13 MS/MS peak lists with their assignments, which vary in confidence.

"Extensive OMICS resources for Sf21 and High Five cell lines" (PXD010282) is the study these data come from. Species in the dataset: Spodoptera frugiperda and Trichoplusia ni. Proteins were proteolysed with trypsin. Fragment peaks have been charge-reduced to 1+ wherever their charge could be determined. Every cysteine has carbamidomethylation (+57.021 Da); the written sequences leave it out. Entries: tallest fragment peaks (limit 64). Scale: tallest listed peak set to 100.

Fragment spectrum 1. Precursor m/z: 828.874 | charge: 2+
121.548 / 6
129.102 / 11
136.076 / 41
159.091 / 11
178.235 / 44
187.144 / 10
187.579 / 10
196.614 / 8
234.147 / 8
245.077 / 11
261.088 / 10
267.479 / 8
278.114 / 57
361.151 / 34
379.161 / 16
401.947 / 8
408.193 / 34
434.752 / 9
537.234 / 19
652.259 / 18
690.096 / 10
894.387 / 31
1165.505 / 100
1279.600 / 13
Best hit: YNTIGDVEIDECTK [99%]
Elemental formula: C69H109N17O28S; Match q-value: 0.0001; Neutral mass: 1655.733 Da
Assignments:
1165.505: y10
278.114: b2
136.076: imm Y
361.151: b3-H2O
408.193: y3
894.387: y7
537.234: y4
652.259: y5
379.161: b3
245.077: DE internal
129.102: y1-H2O
261.088: b2-NH3

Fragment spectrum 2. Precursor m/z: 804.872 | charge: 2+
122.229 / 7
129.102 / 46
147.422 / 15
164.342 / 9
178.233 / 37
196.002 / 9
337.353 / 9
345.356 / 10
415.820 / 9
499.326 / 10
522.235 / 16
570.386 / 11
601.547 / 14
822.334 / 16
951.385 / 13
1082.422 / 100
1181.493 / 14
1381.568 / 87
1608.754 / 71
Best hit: KVEAVMENADMSER [90%]
Elemental formula: C64H109N19O25S2; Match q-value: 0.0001; Neutral mass: 1607.729 Da
Assignments:
1082.422: y9
1381.568: y12
822.334: y7
522.235: y4
1181.493: y10
951.385: y8

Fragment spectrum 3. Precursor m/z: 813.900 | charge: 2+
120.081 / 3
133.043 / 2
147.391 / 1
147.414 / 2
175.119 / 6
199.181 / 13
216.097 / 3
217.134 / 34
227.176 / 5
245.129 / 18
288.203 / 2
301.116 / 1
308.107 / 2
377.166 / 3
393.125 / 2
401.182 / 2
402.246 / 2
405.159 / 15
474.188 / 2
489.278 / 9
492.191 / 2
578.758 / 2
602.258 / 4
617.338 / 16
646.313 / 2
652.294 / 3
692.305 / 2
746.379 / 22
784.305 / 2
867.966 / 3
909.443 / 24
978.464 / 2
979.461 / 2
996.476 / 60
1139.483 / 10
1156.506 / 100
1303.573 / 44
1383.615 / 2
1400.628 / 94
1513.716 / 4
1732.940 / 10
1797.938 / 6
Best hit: LLPFCSYEQSNIR [99%]
Elemental formula: C72H111N19O22S; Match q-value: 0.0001; Neutral mass: 1625.785 Da
Assignments:
1156.506: y9
1400.628: y11
996.476: y8
1303.573: y10
217.134: PF-CO internal
909.443: y7
746.379: y6
245.129: PF internal
617.338: y5
405.159: PFC internal
199.181: a2
1139.483: y9-NH3
489.278: y4
175.119: y1
227.176: b2
1513.716: y12
216.097: QS internal
652.294: y10++
120.081: imm F
133.043: imm C(cam)
578.758: y9++
692.305: y11-NH3++
492.191: PFCS internal
288.203: y2
308.107: FC internal
402.246: y3
979.461: y8-H2O iso1
978.464: y8-H2O

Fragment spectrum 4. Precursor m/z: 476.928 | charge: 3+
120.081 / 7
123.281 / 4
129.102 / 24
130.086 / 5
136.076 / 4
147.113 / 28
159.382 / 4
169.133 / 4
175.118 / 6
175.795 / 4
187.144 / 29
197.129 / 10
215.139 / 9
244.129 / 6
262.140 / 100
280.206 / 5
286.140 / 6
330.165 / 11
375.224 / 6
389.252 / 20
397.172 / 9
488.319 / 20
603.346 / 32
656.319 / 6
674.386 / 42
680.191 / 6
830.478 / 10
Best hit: EIGDIAGVADVTIR [99%]
Elemental formula: C61H105N17O22; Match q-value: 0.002; Neutral mass: 1427.762 Da
Assignments:
674.386: y6
603.346: y5
389.252: y3
488.319: y4
830.478: y8
397.172: b4-H2O
215.139: a2
175.118: y1
286.140: IGD internal
656.319: b7

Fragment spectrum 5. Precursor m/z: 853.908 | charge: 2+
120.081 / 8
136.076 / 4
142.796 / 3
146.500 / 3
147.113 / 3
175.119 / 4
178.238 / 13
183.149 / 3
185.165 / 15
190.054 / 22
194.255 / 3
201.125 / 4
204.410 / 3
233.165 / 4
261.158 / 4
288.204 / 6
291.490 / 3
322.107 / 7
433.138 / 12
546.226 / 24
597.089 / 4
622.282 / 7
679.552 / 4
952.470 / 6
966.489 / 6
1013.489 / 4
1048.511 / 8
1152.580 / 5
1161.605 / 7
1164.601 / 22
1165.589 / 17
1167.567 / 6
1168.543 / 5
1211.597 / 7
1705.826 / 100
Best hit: [Acetyl]-M[Oxidation]DQLLQQVATNMEK [90%]
Elemental formula: C70H119N19O26S2; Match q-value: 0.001; Neutral mass: 1705.801 Da
Assignments:
546.226: b4
190.054: b1
433.138: b3
1048.511: y9
622.282: y5
1161.605: y10
147.113: y1

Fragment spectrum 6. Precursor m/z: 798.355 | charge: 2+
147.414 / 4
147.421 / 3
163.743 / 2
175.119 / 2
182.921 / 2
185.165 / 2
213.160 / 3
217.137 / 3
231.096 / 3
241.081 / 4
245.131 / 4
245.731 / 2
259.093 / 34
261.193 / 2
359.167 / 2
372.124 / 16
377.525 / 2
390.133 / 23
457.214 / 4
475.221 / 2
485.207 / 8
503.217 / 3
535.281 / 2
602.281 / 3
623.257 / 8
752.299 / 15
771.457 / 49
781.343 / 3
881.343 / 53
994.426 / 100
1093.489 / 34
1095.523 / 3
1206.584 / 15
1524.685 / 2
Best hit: EEMLVIEECSNSR [99%]
Elemental formula: C63H106N18O26S2; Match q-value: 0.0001; Neutral mass: 1594.695 Da
Assignments:
994.426: y8
881.343: y7
1093.489: y9
259.093: b2
390.133: b3
372.124: b3-H2O
752.299: y6
1206.584: y10
623.257: y5
485.207: b4-H2O
241.081: b2-H2O
245.131: ML internal
217.137: ML-CO internal
602.281: b5
231.096: a2
213.160: LV internal
503.217: b4
185.165: LV-CO internal
175.119: y1
475.221: a4
359.167: y3-NH3

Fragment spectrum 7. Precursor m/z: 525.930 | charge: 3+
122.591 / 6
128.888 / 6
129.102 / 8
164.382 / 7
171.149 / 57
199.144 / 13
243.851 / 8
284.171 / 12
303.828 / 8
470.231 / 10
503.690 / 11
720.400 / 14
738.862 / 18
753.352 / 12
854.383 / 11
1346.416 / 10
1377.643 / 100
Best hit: VVLSGHETPGEGEHK [90%]
Elemental formula: C67H106N20O24; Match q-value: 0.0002; Neutral mass: 1574.768 Da
Assignments:
1377.643: y13
171.149: a2
738.862: y14++
199.144: b2
753.352: y7
284.171: y2
470.231: y4
129.102: y1-H2O

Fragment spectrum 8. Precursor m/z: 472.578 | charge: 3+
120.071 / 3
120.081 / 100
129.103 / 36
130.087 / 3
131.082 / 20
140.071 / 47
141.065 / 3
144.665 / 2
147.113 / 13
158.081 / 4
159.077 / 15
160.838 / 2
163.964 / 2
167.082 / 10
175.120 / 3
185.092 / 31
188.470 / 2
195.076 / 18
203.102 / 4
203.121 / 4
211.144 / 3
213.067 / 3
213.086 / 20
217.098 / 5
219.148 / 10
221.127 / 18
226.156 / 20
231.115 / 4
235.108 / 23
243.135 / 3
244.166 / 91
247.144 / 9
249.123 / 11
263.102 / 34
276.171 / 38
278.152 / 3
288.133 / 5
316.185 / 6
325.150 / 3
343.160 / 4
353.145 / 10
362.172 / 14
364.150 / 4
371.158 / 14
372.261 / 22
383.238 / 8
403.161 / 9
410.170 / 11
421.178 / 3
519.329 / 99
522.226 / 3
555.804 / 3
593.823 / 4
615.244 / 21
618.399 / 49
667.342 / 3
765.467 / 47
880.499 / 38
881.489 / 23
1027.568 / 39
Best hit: ETGTFDFVFKPK [99%]
Elemental formula: C68H98N14O19; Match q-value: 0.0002; Neutral mass: 1414.712 Da
Assignments:
120.081: imm F
519.329: y4
244.166: y2
618.399: y5
765.467: y6
1027.568: y8
880.499: y7
276.171: FK internal
129.103: y1-H2O
263.102: FD internal
235.108: FD-CO internal
372.261: y3
131.082: TG-CO internal
226.156: y2-H2O
213.086: b2-H2O
221.127: TF-CO internal
159.077: TG internal
362.172: DFV internal
371.158: b4-H2O
147.113: y1
249.123: TF internal
410.170: FDF internal
219.148: FV-CO internal
247.144: FV internal
383.238: y6++
231.115: TF-H2O internal
364.150: TFD internal
203.102: a2
555.804: y9-H2O++
130.087: y1-NH3
141.065: TG-H2O internal

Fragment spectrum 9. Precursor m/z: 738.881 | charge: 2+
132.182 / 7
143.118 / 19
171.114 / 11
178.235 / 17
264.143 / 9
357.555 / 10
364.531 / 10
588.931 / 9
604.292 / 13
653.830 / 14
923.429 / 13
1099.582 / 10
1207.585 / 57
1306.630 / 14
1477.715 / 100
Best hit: AVVGNLEEESSSKK [60%]; else none of these [40%]
Neutral mass: 1475.747 Da
Assignments:
1207.585: y11
143.118: a2
1306.630: y12
653.830: y12++
923.429: y8
604.292: y11++
171.114: b2

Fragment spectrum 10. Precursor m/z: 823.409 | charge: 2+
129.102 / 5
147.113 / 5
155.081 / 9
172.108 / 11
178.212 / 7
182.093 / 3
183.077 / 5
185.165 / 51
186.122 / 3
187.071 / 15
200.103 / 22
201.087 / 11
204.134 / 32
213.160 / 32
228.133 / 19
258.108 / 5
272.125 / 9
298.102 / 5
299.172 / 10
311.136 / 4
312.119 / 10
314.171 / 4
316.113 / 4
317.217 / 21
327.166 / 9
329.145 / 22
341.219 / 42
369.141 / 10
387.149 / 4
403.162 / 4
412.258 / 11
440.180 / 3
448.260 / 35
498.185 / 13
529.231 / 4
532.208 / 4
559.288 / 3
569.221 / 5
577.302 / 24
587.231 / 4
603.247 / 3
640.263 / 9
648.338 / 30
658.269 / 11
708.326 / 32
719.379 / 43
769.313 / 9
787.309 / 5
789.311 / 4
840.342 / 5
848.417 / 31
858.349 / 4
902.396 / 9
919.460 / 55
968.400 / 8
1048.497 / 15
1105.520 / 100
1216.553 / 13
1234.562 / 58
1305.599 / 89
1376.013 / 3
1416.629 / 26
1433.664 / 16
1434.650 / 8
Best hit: IVQAEGEAEAAEMLGK [99%]
Elemental formula: C69H116N18O26S; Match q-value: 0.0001; Neutral mass: 1644.803 Da
Assignments:
1105.520: y11
1305.599: y13
1234.562: y12
919.460: y9
185.165: a2
719.379: y7
341.219: b3
448.260: y4
213.160: b2
204.134: y2
708.326: y14-H2O++
848.417: y8
648.338: y6
1416.629: y14-NH3
577.302: y5
200.103: QA internal
329.145: QAE internal
317.217: y3
228.133: VQ internal
1433.664: y14
187.071: EG internal
1048.497: y10
1216.553: y12-H2O
412.258: b4
201.087: AE internal
172.108: QA-CO internal
299.172: VQA internal
272.125: AEA internal
183.077: AE-H2O internal
258.108: AEG internal
298.102: EGE-H2O internal
129.102: y1-H2O
147.113: y1
403.162: AAEM internal
316.113: EGE internal
387.149: AEGE internal
311.136: QAE-H2O internal
559.288: y5-H2O
186.122: y2-H2O

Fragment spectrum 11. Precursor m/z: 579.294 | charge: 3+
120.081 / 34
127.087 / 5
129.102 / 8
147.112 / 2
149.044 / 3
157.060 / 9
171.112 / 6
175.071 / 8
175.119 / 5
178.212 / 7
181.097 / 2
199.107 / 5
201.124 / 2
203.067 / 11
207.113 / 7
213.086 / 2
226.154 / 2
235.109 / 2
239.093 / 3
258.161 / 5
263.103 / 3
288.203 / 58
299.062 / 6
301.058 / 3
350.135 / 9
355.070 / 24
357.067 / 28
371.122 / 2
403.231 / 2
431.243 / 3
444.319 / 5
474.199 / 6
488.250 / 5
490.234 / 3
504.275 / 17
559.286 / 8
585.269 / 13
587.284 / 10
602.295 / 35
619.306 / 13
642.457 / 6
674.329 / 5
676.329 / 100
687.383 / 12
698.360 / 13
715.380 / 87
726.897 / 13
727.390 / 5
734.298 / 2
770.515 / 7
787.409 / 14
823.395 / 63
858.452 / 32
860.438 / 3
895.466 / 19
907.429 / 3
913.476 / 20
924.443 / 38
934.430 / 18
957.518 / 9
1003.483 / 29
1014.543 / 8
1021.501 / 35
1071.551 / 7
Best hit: KPDFNLPTFGDTDLR [99%]
Elemental formula: C78H118N20O25; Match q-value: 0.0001; Neutral mass: 1734.860 Da
Assignments:
676.329: y6
715.380: b6
823.395: y7
288.203: y2
924.443: y8
602.295: b5
1021.501: y9
120.081: imm F
1003.483: y9-H2O
913.476: b8
895.466: b8-H2O
504.275: y4
619.306: y5
585.269: b5-NH3
698.360: y12++
687.383: a6
587.284: PDFNL internal
559.286: b10++
474.199: PDFN internal
171.112: PT-CO internal
199.107: PT internal
175.119: y1
488.250: b4
263.103: DF internal
907.429: y8-NH3
213.086: PD internal
181.097: PT-H2O internal
235.109: DF-CO internal
403.231: y3
226.154: b2

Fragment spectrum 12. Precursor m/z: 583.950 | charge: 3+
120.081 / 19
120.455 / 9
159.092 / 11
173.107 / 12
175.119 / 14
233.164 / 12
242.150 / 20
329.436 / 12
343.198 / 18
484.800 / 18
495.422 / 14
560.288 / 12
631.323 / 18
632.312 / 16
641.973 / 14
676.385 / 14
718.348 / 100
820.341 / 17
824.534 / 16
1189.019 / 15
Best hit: M[Oxidation]DSLLEDVISASGPSGR [90%]
Elemental formula: C71H120N20O29S; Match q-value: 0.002; Neutral mass: 1748.828 Da
Assignments:
718.348: y8
631.323: y7
820.341: b7
175.119: y1

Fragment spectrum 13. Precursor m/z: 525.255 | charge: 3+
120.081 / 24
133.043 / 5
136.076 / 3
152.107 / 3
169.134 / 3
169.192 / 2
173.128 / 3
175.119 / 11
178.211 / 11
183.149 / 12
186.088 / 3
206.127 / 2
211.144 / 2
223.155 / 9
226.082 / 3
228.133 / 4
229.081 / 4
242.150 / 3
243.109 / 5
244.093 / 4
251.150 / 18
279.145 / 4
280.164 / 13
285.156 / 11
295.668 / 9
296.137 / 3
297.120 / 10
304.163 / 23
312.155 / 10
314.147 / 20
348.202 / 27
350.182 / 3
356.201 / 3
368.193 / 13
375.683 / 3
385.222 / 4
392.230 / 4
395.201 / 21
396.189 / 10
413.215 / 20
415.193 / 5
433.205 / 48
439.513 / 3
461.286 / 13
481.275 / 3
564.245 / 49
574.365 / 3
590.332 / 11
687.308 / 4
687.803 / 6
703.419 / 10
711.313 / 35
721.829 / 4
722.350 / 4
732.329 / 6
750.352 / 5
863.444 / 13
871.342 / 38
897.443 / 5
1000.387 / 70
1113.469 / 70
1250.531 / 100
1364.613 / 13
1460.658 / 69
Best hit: LPIHIECFMEER [99%]
Elemental formula: C69H108N18O20S2; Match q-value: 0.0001; Neutral mass: 1572.743 Da
Assignments:
1250.531: y9
1113.469: y8
1000.387: y7
1460.658: y11
564.245: y4
433.205: y3
871.342: y6
711.313: y5
348.202: PIH internal
120.081: imm F
304.163: y2
251.150: IH internal
863.444: b7
461.286: b4
183.149: a2
175.119: y1
590.332: PIHIE internal
703.419: b6
223.155: IH-CO internal
133.043: imm C(cam)
415.193: y3-H2O
721.829: y11-H2O++
574.365: b5
211.144: b2